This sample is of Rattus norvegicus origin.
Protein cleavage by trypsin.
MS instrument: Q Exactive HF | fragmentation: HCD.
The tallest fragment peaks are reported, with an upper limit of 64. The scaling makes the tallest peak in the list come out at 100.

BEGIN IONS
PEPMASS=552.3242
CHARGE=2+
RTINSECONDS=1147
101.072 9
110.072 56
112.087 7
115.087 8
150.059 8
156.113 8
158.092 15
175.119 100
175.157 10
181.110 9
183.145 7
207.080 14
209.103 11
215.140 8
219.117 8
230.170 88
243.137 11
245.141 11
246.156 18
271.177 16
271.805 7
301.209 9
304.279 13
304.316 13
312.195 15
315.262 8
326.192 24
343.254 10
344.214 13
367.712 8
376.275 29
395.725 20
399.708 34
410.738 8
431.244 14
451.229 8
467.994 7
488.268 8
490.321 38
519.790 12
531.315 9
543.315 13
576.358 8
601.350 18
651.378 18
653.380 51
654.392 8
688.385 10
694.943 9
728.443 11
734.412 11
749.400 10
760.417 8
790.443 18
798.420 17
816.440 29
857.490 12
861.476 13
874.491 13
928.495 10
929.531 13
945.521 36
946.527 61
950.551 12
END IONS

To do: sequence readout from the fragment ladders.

Neutral mass 1102.634 Da (precursor m/z 552.3242, 2+).

b ladder, starting at 1.007 for a proton, read from the N-terminus:
b1 344.214: +343.207 = N with the terminal +229.16
b2 431.244: +87.030 = S
b3 488.268: +57.024 = G
b4 601.350: +113.082 = L/I
b5 688.385: +87.035 = S
b6 816.440: +128.055 = Q
b7 929.531: +113.091 = L/I
Remainder from the last b ion to MH+ minus water: 156.10 = R

Result: [+229.1629]-NSGLSQLR, 1102.630 Da (calculated). The masses do not tell L from I, so that choice is not read from the ladders.

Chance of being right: 0.99
Assigned peaks: y1 = 175.119, b1 = 344.214, b2 = 431.244, b3 = 488.268, b4 = 601.350, b5 = 688.385, b6 = 816.440, b7 = 929.531, y1-NH3 = 158.092, y2-NH3 = 271.177, b6-H2O = 798.420, prec-H2O++ = 543.315, immonium Q = 101.072, immonium R-NH3 = 112.087, cleaved tag = 230.170